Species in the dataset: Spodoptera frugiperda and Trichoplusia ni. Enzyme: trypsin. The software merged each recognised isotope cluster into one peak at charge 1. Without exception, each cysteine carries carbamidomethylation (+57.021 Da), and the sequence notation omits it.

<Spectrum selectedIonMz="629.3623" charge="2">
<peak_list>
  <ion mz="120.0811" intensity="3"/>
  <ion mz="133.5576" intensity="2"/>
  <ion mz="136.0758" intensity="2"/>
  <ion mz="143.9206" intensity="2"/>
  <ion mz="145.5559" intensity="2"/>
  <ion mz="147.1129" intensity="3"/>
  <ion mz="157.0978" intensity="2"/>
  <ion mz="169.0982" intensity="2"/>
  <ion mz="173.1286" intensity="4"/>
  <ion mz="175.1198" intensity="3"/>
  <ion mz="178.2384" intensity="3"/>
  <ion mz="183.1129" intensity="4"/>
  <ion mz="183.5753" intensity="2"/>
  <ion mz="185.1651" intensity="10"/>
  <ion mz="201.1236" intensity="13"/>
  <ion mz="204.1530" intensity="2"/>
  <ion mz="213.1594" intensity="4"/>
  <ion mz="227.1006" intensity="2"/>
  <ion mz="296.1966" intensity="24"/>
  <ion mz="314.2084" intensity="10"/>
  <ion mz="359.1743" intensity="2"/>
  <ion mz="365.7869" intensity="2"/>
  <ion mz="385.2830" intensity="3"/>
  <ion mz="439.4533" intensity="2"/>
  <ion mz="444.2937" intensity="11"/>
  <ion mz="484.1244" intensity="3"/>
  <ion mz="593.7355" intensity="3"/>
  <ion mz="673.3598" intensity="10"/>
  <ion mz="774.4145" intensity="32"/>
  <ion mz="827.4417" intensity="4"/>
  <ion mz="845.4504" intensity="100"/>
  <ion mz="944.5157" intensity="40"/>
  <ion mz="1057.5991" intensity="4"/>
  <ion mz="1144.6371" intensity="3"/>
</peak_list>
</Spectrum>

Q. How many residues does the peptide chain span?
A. It contains 12 residues.

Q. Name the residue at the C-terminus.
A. R = arginine.

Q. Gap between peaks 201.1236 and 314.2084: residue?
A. Measured gap 113.0848 versus residue mass 113.0841: a match to leucine or isoleucine (L/I).

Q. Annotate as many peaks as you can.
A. 175.1198 is y1 +R | 444.2937 is y4 +GLV | 673.3598 is y6 +ND | 774.4145 is y7 +T | 845.4504 is y8 +A | 944.5157 is y9 +V | 1057.5991 is y10 +L | 1144.6371 is y11 +S | 201.1236 is b2 +LS | 314.2084 is b3 +L | 827.4417 is y8-18 | 183.1129 is b2-18 | 296.1966 is b3-18 | 173.1286 is a2 | 185.1651 is internal LV-28 | 213.1594 is internal LV

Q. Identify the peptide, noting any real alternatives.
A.
#1 LSLVATNDGLVR [0.99]

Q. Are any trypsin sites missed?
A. No missed sites.

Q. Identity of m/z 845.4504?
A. m/z 845.4504 is y8: the last 8 residues (ATNDGLVR), charge 1+.